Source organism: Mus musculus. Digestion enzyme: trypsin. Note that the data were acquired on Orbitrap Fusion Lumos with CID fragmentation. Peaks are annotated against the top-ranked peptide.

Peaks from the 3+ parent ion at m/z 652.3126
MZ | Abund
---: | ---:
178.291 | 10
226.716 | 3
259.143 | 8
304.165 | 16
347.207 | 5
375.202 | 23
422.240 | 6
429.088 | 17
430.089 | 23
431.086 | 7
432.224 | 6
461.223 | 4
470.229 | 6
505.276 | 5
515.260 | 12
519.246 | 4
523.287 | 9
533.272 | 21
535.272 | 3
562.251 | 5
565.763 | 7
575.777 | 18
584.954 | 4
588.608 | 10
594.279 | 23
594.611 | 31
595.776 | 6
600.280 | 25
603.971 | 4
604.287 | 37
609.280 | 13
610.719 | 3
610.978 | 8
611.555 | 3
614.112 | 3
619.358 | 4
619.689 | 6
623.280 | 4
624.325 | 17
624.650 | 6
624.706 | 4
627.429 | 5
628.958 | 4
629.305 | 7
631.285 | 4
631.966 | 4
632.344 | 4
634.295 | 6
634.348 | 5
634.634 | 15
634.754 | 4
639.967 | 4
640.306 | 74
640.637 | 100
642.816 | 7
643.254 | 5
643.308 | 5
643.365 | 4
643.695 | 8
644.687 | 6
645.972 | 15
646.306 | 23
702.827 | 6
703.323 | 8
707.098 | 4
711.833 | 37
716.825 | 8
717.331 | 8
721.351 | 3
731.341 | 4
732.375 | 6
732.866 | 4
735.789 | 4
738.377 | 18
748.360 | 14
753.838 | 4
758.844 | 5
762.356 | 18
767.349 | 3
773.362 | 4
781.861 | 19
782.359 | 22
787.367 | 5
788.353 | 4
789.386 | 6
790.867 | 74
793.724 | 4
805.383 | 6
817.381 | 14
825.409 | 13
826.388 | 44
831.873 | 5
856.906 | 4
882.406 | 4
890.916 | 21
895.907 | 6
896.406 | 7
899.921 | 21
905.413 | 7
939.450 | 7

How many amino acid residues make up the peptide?
19 amino acid residues.

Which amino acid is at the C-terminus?
Lysine (K)

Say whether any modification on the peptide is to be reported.
No, nothing to report.

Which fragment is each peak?
304.165 is b3, 347.207 is a4, 375.202 is b4, 422.240 is y3, 432.224 is b5, 461.223 is y8-H2O^2, 470.229 is y8^2, 505.276 is y4-H2O, 515.260 is b6-H2O, 523.287 is y4, 533.272 is b6, 575.777 is y10^2, 595.776 is y11-NH3^2, 600.280 is y17^3, 604.287 is y11^2, 629.305 is b7-H2O, 646.306 is p-H2O^3, 702.827 is y13-H2O^2, 703.323 is y13-NH3^2, 711.833 is y13^2, 721.351 is y6-NH3, 731.341 is b8-NH3, 738.377 is y6, 748.360 is b8, 753.838 is y14-NH3^2, 762.356 is y14^2, 781.861 is y15-H2O^2, 782.359 is y15-NH3^2, 787.367 is b9-H2O, 788.353 is b9-NH3, 790.867 is y15^2, 805.383 is b9, 817.381 is y16-H2O^2, 825.409 is y7, 826.388 is y16^2, 890.916 is y17-H2O^2, 899.921 is y17^2, 939.450 is y8

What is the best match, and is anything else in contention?
GVFAGTNTGPNNSNTTFQK
Confidence in the match: firm